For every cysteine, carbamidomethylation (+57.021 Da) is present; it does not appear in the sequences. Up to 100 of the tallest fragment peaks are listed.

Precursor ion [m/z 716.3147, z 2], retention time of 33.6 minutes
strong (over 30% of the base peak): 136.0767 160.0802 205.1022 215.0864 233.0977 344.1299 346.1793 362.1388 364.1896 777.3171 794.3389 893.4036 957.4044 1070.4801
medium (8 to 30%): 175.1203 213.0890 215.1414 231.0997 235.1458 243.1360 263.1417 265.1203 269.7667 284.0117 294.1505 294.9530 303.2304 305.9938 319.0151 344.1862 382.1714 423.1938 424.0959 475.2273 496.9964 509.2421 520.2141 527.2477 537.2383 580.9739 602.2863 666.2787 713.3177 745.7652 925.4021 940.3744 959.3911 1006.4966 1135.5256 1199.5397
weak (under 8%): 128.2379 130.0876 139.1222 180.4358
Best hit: MTELYQENEM[Oxidation]K
Posterior probability: 99%
Modifications: oxidation on M10
Chemical formula: C59H94N14O23S2
Monoisotopic mass: 1430.6058 Da
Precursor mass error: +6.3 ppm
Stretches of unproven order: M1-T2, M10-K11
Labelled peaks:
130.0876: y1-NH3
136.0767: imm Y
205.1022: a2
213.0890: TE-H2O internal
215.0864: b2-H2O
215.1414: EL-CO internal
231.0997: TE internal
233.0977: b2
243.1360: EL internal
294.1505: y2
344.1299: b3-H2O
344.1862: TEL internal
362.1388: b3
423.1938: y3
475.2273: b4
520.2141: y4-NH3
537.2383: y4
602.2863: y5-CH4SO
666.2787: y5
777.3171: y6-NH3
794.3389: y6
893.4036: y7-CH4SO
940.3744: y7-NH3
957.4044: y7
1006.4966: y8-CH4SO
1070.4801: y8
1199.5397: y9

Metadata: Species: Homo sapiens. The fragmentation method was HCD.